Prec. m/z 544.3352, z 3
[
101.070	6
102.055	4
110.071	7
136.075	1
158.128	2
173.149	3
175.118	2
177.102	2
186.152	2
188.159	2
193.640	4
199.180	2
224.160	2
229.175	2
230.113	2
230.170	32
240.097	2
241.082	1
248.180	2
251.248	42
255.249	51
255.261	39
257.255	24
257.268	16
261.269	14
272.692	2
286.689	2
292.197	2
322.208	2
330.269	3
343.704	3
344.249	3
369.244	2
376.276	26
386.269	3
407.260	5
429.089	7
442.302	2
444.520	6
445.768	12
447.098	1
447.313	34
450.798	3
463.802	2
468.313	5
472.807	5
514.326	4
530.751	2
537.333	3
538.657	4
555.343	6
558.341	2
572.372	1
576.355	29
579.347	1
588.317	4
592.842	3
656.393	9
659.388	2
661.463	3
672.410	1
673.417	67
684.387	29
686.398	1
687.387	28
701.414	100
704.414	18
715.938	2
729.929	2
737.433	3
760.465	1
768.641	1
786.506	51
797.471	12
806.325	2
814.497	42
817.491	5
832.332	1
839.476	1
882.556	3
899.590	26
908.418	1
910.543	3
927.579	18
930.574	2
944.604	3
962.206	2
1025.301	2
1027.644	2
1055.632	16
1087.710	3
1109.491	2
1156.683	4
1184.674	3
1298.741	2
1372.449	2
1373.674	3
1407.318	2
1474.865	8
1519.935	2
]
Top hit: (tmt)-RVSELLQEAK(tmt)
Probability correct: 0.99
Molecular formula: C66[13C]8H129N17[15N]2O21; Intensity explained: 63%; Cleavages seen: 8 of 9; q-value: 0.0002; Source protein: Formimidoyltransferase-cyclodeaminase (A0A3Q2GP33); Precursor neutral mass: 1629.984 Da; Order taken from the database: V2-S3
Marked peaks:
Q immonium: 101.070
E immonium: 102.055
b1++: 193.640
y2++: 224.160
whole tag: 230.170
b3++: 286.689
y4-H2O++: 343.704
y1: 376.276
b1: 386.269
y2: 447.313
b2-NH3: 468.313
p-NH3+++: 538.657
b3-NH3: 555.343
y3-H2O: 558.341
b3: 572.372
y3: 576.355
b8++: 592.842
a4: 673.417
b4-NH3: 684.387
y4-H2O: 686.398
y4-NH3: 687.387
b4: 701.414
y4: 704.414
a5: 786.506
b5-NH3: 797.471
b5: 814.497
y5: 817.491
a6: 899.590
b6: 927.579
y6: 930.574
a7: 1027.644
b7: 1055.632
a8: 1156.683
b8: 1184.674

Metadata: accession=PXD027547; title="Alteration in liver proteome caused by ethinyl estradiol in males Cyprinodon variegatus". Material from Cyprinodon variegatus was analysed. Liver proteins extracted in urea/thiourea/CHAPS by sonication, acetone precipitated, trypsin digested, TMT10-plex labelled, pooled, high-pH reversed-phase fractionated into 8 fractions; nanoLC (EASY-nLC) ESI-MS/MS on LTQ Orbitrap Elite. Digestion: trypsin. Run on LTQ Orbitrap Elite.